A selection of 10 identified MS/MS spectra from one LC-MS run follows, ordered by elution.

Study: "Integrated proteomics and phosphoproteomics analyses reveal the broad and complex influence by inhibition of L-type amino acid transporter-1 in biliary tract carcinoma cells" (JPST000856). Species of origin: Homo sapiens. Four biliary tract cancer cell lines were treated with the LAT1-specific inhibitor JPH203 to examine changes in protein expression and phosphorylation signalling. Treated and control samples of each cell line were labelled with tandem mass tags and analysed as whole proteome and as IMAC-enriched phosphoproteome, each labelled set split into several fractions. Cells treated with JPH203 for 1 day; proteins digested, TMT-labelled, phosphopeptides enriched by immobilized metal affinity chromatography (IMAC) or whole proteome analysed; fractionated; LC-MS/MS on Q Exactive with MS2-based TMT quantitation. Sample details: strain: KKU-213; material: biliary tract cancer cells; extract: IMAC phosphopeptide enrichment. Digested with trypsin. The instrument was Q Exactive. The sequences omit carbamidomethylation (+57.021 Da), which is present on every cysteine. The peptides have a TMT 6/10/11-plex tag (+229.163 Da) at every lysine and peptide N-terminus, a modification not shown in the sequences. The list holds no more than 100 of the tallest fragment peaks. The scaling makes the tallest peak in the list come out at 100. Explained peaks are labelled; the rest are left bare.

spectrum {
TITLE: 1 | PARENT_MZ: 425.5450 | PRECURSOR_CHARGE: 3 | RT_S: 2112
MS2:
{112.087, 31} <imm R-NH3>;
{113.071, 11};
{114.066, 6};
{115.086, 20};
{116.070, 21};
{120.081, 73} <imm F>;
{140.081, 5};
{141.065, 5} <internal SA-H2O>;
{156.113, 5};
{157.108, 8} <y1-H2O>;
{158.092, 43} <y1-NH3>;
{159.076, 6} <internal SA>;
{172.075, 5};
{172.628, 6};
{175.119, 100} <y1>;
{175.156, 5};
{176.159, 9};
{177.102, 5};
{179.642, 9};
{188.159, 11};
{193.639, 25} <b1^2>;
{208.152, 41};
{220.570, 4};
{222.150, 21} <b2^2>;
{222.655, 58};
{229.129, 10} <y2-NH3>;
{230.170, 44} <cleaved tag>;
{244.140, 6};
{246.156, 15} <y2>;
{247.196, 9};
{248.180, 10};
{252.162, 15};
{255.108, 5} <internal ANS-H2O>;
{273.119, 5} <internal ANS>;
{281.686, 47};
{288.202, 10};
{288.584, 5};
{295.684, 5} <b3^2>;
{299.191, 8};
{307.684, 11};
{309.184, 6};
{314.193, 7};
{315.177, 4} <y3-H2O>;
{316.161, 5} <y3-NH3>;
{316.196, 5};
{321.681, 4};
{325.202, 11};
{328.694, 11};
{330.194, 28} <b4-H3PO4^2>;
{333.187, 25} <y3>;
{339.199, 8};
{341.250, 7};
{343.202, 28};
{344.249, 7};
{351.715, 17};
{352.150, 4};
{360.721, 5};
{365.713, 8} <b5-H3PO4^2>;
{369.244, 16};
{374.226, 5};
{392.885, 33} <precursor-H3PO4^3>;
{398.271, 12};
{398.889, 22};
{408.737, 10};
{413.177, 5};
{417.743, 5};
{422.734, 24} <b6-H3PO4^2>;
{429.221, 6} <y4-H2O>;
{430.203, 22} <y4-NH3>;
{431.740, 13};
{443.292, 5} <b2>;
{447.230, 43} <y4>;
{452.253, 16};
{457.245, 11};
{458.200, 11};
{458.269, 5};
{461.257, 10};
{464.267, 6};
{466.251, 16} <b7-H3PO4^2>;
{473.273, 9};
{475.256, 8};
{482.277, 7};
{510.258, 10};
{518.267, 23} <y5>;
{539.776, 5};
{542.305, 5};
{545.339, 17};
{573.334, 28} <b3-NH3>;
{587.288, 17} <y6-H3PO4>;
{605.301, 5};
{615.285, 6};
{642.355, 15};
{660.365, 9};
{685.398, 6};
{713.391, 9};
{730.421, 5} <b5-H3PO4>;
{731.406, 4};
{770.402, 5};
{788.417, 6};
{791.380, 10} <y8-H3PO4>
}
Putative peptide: RGFS(ph)ANSAR (99%)
Formula: C47[13C]4H85N17[15N]O18P | Measured neutral mass: 1273.613 Da

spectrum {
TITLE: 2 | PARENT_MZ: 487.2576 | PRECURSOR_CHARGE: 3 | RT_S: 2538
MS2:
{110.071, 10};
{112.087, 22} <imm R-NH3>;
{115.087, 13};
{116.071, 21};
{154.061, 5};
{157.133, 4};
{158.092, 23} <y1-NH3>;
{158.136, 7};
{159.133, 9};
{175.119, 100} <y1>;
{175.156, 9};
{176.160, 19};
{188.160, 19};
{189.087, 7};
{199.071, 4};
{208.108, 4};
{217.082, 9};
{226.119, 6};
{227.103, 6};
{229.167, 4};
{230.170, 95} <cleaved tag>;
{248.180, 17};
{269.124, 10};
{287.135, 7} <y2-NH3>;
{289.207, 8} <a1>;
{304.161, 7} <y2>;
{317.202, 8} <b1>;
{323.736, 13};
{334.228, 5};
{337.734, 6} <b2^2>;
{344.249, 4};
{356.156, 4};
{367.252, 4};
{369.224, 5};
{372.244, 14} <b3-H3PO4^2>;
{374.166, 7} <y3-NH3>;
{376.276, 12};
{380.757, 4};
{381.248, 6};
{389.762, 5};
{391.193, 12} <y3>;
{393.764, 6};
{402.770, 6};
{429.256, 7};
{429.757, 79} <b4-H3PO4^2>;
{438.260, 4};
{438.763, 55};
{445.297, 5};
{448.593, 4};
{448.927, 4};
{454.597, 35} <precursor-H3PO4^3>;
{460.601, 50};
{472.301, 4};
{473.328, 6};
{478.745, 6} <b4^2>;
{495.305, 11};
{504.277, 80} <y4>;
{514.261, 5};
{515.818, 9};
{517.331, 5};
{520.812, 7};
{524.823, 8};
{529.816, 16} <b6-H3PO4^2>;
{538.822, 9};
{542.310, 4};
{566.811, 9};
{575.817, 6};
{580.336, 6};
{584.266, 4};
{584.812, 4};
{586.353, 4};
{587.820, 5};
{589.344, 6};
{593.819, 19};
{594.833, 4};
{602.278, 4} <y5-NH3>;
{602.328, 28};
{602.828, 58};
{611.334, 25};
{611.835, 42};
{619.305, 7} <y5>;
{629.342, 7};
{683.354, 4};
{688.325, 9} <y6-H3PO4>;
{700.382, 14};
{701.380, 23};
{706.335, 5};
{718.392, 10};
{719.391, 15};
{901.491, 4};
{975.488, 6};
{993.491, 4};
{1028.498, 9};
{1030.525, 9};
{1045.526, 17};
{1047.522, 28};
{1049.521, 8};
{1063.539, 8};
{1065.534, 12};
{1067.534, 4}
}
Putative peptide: SKS(ph)DLSER (90%) or S(ph)KSDLSER (10%)
Formula: C52[13C]8H105N14[15N]2O23P | Measured neutral mass: 1458.751 Da

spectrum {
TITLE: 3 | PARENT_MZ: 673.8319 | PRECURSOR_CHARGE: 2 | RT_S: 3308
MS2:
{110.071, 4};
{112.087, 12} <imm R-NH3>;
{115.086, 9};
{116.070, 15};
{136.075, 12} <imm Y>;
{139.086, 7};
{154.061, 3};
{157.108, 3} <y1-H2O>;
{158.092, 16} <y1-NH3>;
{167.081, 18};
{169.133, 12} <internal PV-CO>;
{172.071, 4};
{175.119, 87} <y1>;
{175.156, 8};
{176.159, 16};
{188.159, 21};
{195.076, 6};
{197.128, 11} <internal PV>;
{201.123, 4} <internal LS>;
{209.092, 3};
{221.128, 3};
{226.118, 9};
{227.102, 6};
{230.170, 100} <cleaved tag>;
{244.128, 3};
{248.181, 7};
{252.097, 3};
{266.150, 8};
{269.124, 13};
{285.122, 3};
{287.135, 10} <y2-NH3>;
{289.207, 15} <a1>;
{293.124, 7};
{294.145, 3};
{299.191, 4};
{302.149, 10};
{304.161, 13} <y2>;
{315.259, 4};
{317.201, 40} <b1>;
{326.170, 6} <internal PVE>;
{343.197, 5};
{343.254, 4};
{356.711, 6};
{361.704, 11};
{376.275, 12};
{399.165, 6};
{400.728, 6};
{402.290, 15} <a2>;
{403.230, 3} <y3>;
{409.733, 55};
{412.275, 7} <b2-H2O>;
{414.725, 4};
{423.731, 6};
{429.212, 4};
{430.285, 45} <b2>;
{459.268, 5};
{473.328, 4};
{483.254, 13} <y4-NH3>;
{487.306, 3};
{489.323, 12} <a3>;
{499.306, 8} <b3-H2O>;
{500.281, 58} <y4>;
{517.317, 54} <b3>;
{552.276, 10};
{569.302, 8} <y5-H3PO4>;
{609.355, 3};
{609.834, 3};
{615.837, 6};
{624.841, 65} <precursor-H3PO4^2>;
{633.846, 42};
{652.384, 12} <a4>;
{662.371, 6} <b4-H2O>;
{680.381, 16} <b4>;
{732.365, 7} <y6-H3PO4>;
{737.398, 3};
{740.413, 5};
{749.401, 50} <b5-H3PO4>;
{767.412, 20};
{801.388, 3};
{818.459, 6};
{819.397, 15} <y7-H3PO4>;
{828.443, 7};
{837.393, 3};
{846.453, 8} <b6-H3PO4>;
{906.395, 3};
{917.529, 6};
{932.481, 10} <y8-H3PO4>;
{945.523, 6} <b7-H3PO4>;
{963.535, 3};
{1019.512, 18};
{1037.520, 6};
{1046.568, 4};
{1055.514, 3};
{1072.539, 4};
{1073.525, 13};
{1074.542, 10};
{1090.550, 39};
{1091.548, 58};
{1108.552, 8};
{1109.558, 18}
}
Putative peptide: SLSYS(ph)PVER (99%)
Formula: C53[13C]4H93N13[15N]O21P | Measured neutral mass: 1345.649 Da

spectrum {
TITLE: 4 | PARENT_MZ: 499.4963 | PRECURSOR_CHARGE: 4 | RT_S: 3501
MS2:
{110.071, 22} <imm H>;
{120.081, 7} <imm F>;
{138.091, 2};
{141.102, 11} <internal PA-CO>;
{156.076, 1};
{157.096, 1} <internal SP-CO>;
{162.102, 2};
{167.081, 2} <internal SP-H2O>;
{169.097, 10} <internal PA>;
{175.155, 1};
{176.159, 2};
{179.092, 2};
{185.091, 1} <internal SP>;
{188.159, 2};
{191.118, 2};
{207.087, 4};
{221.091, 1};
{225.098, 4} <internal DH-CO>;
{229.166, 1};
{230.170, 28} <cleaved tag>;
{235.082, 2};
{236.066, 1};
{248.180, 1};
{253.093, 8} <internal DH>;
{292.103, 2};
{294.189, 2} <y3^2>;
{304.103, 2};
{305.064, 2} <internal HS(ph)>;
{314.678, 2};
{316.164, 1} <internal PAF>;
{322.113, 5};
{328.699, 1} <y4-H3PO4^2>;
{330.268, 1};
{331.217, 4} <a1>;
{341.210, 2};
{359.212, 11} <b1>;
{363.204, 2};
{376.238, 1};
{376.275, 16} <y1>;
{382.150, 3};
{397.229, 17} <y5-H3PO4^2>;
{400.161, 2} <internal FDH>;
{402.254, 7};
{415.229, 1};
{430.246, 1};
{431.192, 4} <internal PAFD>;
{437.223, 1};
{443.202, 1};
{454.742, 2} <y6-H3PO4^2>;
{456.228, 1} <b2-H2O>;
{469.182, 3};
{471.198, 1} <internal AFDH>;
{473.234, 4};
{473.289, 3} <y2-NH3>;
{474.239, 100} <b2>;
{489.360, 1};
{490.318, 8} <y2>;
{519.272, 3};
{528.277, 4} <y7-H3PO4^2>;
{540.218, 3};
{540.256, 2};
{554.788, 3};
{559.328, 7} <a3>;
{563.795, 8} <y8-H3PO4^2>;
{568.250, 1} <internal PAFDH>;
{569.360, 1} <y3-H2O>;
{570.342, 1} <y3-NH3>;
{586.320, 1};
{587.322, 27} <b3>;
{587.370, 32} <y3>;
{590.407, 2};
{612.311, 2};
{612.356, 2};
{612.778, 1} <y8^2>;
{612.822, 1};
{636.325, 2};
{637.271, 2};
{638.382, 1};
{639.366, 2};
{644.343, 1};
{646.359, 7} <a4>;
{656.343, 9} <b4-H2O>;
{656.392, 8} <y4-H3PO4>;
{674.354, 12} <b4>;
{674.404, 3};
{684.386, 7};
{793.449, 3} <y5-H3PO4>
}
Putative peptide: EDLSPAFDHS(ph)PNK (99%)
Formula: C79[13C]8H134N19[15N]2O30P | Measured neutral mass: 1993.956 Da

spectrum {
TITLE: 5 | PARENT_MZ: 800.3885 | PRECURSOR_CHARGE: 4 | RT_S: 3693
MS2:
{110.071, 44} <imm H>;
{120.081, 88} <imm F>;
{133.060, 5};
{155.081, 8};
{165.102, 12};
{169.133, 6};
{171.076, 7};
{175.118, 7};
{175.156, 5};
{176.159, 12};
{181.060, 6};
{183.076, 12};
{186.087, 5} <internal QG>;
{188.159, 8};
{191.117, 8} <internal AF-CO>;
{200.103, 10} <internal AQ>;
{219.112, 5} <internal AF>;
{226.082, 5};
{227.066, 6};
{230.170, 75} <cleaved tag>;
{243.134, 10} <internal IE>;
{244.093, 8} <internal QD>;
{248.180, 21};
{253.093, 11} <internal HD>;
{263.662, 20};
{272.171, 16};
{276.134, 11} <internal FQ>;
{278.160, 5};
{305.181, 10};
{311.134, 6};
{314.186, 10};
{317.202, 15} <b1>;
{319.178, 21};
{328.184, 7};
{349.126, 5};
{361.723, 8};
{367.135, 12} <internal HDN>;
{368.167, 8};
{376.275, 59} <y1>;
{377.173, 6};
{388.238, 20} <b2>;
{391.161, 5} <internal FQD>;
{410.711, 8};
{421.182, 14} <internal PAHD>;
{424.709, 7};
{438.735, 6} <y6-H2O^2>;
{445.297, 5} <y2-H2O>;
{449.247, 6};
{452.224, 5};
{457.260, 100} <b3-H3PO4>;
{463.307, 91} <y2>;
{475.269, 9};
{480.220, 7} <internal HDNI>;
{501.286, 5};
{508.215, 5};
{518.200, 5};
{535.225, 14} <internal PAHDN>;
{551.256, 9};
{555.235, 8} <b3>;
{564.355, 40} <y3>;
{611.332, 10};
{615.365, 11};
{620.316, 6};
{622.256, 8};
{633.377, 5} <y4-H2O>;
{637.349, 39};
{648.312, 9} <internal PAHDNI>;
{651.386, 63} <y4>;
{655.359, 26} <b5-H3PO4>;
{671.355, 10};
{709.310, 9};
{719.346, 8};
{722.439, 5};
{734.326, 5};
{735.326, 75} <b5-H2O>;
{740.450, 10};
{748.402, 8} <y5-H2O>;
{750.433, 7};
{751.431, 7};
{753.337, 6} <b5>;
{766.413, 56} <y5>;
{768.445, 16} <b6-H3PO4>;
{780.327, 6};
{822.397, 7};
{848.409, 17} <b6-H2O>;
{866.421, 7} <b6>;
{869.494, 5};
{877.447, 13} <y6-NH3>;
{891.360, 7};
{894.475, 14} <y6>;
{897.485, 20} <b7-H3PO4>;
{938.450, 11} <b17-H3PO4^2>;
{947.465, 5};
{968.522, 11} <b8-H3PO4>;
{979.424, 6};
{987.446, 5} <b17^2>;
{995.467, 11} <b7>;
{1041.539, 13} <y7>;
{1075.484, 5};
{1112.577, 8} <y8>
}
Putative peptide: SAS(ph)PTIEAQGTSPAHDNIAFQDSTSK (99%)
Formula: C127[13C]8H215N34[15N]2O51P | Measured neutral mass: 3197.525 Da

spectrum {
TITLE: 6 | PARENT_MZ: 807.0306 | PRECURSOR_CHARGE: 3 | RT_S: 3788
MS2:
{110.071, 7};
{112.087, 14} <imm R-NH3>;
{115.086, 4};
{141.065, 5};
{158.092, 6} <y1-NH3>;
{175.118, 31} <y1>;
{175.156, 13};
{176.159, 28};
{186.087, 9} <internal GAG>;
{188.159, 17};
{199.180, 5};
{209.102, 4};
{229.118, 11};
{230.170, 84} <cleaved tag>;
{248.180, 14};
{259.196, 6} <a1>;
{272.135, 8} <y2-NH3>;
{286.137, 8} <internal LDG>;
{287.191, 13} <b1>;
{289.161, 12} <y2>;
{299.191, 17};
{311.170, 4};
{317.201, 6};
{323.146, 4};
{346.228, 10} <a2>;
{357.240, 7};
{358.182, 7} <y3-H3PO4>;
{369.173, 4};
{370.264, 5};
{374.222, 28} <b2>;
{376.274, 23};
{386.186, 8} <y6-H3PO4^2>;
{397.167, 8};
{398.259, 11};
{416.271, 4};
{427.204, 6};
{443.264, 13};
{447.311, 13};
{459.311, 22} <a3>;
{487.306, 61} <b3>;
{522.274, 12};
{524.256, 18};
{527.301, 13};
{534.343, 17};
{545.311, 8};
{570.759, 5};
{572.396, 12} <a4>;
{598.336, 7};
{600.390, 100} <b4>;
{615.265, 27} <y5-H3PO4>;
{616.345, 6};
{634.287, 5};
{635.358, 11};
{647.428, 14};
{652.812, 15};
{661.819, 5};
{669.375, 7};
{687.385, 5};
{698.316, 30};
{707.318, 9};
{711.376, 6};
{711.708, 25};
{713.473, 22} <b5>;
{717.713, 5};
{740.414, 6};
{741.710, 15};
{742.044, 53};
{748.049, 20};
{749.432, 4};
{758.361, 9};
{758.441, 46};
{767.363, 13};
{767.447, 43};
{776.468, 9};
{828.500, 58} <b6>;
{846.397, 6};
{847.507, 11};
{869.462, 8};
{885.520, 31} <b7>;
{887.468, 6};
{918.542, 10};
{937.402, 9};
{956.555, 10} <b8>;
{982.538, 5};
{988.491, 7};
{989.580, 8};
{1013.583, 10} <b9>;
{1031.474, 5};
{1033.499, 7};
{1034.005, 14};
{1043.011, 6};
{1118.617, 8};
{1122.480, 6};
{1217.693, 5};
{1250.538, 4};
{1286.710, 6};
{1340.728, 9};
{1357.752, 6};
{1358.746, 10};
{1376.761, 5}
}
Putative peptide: GSLLLDGAGAGGAGGS(ph)RPCS(ph)NR (99%)
Formula: C88[13C]4H158N31[15N]O38P2S | Measured neutral mass: 2418.070 Da

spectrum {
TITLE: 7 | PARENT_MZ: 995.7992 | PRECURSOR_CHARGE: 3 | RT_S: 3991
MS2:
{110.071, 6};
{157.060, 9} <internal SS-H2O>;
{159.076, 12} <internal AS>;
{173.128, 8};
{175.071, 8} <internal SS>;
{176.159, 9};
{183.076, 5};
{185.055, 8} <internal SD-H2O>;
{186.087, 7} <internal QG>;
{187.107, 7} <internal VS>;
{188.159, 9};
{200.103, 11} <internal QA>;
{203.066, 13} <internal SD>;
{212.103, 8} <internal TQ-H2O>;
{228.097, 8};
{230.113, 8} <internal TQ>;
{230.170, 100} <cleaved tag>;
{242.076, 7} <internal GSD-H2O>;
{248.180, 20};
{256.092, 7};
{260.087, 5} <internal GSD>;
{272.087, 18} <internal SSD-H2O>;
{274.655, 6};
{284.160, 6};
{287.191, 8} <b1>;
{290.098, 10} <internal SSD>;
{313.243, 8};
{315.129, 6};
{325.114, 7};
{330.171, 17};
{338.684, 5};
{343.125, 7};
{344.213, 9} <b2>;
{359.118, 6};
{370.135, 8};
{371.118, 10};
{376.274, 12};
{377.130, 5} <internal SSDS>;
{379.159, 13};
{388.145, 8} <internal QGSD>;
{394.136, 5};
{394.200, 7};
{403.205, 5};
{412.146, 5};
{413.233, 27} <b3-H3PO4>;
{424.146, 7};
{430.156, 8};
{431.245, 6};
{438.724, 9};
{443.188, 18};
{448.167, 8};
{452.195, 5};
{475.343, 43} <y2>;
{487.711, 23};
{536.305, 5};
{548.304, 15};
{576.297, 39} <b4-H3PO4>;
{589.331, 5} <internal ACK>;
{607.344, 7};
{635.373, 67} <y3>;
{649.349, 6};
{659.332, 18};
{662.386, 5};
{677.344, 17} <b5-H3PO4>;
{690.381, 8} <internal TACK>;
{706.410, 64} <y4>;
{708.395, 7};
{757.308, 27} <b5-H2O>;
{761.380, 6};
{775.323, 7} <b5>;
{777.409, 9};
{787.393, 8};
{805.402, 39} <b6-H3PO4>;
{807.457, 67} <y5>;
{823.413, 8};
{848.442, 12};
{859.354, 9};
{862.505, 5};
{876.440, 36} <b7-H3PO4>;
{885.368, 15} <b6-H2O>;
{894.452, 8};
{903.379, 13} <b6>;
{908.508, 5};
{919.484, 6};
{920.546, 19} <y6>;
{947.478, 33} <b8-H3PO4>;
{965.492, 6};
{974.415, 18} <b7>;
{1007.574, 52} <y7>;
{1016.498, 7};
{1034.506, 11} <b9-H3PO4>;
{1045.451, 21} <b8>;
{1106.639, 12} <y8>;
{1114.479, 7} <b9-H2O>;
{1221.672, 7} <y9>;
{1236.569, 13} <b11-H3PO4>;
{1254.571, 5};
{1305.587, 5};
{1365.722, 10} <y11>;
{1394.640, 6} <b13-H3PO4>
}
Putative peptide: GGS(ph)YTQAASSDSAQGSDVSLTACKV (99%)
Formula: C114[13C]8H200N31[15N]2O49PS | Measured neutral mass: 2984.376 Da

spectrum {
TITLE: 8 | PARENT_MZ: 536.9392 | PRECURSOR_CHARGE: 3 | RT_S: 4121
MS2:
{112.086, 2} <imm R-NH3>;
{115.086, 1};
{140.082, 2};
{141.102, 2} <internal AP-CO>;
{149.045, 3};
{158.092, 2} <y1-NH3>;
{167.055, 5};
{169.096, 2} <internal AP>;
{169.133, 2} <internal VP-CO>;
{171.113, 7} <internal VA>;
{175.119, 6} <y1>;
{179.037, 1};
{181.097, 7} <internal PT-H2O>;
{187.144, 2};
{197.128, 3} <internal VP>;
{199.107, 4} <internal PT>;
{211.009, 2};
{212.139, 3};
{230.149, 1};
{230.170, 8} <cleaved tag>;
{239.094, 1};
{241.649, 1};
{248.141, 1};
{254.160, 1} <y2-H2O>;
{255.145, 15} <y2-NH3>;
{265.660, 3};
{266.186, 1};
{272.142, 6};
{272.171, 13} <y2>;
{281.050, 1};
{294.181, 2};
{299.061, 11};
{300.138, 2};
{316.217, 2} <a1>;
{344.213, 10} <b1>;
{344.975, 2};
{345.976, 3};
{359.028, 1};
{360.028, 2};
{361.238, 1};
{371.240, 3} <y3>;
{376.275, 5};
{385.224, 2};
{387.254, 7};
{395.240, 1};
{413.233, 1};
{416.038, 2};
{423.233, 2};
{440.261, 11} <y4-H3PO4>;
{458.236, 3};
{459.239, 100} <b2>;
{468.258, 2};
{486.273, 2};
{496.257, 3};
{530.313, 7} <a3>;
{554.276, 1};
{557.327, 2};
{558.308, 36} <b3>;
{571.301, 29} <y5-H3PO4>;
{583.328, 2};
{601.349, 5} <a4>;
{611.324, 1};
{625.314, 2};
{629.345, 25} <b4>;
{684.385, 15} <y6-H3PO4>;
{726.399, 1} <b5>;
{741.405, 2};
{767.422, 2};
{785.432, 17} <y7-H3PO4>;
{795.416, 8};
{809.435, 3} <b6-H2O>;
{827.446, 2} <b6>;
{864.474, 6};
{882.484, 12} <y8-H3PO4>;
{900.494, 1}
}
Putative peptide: NDVAPTLMS(ph)VPR (99%)
Formula: C63[13C]4H115N17[15N]O23PS | Measured neutral mass: 1607.796 Da

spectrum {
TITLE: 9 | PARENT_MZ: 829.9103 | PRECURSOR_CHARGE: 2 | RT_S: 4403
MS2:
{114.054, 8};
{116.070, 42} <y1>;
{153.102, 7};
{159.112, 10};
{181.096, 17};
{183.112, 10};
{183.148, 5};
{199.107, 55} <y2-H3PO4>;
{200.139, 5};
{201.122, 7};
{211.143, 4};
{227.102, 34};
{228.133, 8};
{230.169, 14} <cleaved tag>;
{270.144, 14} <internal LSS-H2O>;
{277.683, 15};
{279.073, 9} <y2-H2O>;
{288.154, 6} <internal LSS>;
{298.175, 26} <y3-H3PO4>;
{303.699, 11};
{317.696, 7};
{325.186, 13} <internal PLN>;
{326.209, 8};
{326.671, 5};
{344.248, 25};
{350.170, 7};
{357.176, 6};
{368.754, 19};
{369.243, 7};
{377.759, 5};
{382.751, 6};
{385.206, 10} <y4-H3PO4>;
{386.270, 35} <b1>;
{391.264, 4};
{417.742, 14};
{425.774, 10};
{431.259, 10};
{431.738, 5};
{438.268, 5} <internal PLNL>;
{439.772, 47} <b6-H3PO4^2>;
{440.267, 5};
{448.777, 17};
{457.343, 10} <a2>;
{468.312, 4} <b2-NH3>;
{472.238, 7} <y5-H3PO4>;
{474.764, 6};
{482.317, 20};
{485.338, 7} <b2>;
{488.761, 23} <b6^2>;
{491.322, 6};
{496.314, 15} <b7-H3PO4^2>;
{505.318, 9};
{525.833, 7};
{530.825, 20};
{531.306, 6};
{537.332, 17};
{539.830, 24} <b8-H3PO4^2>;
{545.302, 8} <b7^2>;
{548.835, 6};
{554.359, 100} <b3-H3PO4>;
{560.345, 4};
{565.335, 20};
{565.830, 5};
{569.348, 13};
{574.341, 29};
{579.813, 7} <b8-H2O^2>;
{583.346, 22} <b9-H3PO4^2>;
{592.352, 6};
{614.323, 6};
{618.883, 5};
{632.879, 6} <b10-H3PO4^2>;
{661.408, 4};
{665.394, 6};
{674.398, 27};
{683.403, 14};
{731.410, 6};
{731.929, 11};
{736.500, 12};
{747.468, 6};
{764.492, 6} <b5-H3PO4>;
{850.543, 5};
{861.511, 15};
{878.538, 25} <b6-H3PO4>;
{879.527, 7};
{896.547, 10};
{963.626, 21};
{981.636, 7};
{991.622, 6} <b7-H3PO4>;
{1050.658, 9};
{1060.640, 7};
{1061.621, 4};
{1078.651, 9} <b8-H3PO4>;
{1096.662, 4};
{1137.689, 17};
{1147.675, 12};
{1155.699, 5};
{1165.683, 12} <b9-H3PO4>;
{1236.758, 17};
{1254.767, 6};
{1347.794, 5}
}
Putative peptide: RVS(ph)PLNLSSVT(ph)P (99%)
Formula: C63[13C]4H118N17[15N]O26P2 | Measured neutral mass: 1657.806 Da

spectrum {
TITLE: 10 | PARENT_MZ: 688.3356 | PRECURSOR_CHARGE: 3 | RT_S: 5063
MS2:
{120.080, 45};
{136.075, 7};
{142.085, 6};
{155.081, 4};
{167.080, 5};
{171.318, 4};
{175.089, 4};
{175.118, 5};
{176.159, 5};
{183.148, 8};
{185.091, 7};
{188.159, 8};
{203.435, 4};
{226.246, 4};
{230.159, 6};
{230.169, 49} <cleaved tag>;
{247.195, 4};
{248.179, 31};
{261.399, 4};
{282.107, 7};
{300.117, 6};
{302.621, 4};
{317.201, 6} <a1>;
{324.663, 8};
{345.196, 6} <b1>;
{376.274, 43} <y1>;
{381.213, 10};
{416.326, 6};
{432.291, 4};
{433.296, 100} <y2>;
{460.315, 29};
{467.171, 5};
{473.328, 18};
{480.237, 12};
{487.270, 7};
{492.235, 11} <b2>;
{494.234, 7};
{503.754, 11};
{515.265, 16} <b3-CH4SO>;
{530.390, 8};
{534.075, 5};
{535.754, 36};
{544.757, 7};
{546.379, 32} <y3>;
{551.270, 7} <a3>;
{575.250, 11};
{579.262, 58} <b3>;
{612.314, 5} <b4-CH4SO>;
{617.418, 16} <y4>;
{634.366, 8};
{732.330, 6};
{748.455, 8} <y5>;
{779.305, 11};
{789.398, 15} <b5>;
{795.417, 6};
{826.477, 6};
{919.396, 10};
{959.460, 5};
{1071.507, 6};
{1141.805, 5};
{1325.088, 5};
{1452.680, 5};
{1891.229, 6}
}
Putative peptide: DM(ox)SPLS(ph)ETEMALGK (90%) or DM(ox)SPLSET(ph)EMALGK (5%)
Formula: C78[13C]8H146N17[15N]2O32PS2 | Measured neutral mass: 2061.985 Da